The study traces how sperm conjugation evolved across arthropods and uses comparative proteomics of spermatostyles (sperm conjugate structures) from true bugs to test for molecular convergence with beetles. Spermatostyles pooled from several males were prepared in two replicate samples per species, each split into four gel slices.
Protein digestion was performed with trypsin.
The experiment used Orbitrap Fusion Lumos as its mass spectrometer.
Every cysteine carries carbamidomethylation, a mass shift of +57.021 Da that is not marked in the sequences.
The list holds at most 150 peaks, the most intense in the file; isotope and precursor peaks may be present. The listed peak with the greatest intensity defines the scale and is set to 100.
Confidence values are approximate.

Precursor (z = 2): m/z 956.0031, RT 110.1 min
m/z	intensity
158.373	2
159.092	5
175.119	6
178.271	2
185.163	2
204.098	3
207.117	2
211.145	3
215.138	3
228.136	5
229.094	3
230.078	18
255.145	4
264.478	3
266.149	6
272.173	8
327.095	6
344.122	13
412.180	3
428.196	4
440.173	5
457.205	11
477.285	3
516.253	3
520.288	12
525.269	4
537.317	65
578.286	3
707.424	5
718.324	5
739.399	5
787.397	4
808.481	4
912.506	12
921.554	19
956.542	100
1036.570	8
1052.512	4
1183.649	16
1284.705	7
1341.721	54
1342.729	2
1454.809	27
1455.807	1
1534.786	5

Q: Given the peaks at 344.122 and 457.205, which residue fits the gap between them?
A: Observed 113.083, residue mass 113.084, matched to leucine or isoleucine (L/I).

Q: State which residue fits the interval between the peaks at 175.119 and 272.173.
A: That is a gap of 97.054, so it matches proline (P) (residue mass 97.053).

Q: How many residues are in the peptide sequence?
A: It has 18 residues.

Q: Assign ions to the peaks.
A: y(1) 175.119 | internal IP 211.145 | internal LT 215.138 | internal NL 228.136 | internal NN 229.094 | b(2) 230.078 | y(2)-NH3 255.145 | internal PPA 266.149 | y(2) 272.173 | b(3)-NH3 327.095 | b(3) 344.122 | b(4) 457.205 | y(5)-NH3 520.288 | y(5) 537.317 | y(7) 707.424 | y(9) 921.554 | y(11) 1183.649 | y(12) 1284.705 | y(13) 1341.721 | y(13) M+1 1342.729 | y(14) 1454.809 | y(14) M+1 1455.807

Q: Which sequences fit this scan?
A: DNNLLGTFDLTGIPPAPR
Probability correct: 99%
Lower-ranked matches: n/a